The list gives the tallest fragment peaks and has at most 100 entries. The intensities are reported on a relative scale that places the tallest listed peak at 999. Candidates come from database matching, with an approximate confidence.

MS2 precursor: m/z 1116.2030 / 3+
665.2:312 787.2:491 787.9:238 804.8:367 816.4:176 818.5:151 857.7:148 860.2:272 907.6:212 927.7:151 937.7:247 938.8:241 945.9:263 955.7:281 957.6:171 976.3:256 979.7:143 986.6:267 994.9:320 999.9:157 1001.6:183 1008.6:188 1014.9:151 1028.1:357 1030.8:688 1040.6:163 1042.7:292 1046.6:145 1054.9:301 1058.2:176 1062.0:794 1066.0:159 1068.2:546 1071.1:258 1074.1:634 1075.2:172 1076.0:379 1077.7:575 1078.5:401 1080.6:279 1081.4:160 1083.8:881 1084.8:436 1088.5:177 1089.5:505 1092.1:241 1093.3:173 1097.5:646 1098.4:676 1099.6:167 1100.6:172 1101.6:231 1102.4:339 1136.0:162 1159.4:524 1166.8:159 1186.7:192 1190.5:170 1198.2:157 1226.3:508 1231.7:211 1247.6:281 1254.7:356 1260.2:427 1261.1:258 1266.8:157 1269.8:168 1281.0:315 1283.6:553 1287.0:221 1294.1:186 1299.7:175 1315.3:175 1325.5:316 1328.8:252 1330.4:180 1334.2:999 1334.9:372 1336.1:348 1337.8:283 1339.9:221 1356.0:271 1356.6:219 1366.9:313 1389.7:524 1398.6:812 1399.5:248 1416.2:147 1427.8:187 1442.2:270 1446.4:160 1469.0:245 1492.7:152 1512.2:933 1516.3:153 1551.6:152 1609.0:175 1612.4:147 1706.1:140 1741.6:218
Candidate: VPQNIETGGTVEGNVDEPEDHVATAPEITEAK
Reliability: 0.90
Chemical formula: C141H224N38O56; Intensity explained: 21%; Source protein: Uncharacterized protein (SELMODRAFT_443333, D8S0I6); Organism: Selaginella moellendorffii; Residues the ladder does not order: V1-Q3, N4-I5, E6-T7, T10-E12, G13-N14, V15-D20, H21-V22, A23-A25, P26-K32
Peak labels: y7 (787.2), y18^2 (976.3), y10 (1030.8), y20^2 (1062.0), b22^2 (1159.4), y23^2 (1226.3), y24^2 (1254.7), y12 (1266.8), b25^2 (1281.0), y25^2 (1283.6), y27^2 (1398.6), y29^2 (1512.2)

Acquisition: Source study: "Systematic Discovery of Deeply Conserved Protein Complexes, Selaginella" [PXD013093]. Sample from Selaginella moellendorffii. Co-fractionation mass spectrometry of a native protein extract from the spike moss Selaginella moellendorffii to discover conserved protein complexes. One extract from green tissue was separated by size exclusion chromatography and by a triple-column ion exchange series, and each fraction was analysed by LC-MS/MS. Native extract in Tris/NaCl/NP40 buffer; SEC or triple-column ion exchange (PolyWax, PolyWax, PolyCAT) HPLC fractionation; SP3 or ultrafiltration buffer exchange, reduction/alkylation, trypsin digest, C18 desalting; 75 min data-dependent LC-MS/MS on Orbitrap Fusion/Lumos. Digestion of the proteins employed trypsin. These spectra were measured on Orbitrap Fusion Lumos. Expect fragment mass errors of up to 0.5 m/z.